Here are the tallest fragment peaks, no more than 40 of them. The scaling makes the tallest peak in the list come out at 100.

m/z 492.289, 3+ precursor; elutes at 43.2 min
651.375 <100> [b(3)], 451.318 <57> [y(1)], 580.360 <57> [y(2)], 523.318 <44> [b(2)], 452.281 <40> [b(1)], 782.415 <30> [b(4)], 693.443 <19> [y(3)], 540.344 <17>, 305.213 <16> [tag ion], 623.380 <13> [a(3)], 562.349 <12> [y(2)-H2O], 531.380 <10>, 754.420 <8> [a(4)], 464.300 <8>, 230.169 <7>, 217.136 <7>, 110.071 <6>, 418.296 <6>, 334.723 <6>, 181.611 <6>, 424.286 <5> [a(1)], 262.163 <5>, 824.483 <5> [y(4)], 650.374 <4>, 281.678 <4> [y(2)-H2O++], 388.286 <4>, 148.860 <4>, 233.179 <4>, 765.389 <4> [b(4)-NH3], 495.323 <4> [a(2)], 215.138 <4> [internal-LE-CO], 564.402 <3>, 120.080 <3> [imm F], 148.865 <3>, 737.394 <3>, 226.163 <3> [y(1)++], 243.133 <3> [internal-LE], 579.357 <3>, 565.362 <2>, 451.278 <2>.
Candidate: (+304.21)-FAQMLEK(+304.21) [99%]
Molecular formula: C55[13C]14H113N11[15N]4O17S
Explained intensity: 80%
Species: Homo sapiens
Order not fixed by the main ion series: none

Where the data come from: The biological source of the sample is Homo sapiens. Proteolytic enzyme: trypsin. The instrument was Orbitrap Eclipse, and the fragmentation method was HCD.